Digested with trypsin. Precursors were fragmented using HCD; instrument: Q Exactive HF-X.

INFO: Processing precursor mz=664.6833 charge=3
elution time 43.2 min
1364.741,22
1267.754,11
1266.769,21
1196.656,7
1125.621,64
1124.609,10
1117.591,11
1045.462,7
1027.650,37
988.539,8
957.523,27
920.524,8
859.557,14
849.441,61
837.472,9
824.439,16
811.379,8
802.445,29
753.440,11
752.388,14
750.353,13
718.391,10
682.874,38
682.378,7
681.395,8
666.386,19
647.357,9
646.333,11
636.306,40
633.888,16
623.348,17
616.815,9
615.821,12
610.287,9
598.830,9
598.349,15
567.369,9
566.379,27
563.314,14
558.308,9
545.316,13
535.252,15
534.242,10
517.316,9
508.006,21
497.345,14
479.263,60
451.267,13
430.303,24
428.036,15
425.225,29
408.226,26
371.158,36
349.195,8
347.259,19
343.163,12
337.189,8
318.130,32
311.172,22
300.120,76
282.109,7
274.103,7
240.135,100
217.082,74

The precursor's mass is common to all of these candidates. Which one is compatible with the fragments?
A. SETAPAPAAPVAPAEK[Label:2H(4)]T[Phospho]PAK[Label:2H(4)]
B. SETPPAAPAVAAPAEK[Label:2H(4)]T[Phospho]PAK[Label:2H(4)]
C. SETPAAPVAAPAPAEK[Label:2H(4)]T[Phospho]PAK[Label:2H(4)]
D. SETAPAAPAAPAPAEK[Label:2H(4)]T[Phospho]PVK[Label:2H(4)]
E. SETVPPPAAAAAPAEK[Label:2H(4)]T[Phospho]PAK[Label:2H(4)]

Choice D (SETAPAAPAAPAPAEK[Label:2H(4)]T[Phospho]PVK[Label:2H(4)]). b and y ion matches: 6 for A, 2 for B, 3 for C, 13 for D and 2 for E.

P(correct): 99%
Peak assignments:
b2: 217.082
internal APA: 240.135
b3-H2O: 300.120
internal APAA: 311.172
b3: 318.130
internal PAAP: 337.189
y3: 347.259
b4-H2O: 371.158
internal PAAPA: 408.226
y4-H3PO4: 430.303
y8++: 479.263
y10++: 563.314
internal PAPAEK[Label:2H(4)]: 598.349
y11++: 598.830
b7-H2O: 610.287
y13-H3PO4++: 633.888
y13++: 682.874
y14++: 718.391
y16-H3PO4++: 753.440
y16++: 802.445
y8-H3PO4: 859.557
y8: 957.523
y10-H3PO4: 1027.650
y10: 1125.621
y11: 1196.656
y13-H3PO4: 1266.769
y13: 1364.741